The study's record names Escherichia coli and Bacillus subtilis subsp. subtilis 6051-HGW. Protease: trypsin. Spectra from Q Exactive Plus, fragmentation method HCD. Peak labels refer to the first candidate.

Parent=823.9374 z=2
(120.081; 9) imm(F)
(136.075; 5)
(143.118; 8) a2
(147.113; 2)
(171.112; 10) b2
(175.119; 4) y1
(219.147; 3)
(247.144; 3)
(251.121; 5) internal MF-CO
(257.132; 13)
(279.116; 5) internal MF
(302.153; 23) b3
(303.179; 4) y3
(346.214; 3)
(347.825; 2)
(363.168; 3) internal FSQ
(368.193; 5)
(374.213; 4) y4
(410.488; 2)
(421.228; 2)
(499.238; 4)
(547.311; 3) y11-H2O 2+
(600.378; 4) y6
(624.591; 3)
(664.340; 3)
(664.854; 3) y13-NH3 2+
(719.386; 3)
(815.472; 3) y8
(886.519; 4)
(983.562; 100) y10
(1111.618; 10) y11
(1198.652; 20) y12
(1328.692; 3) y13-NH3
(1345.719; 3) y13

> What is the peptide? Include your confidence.
AVMFSQPASQLLAGAR
Posterior probability: 0.99

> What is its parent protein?
TraK lipoprotein (traK, P41066, Escherichia coli), residues 215 to 230.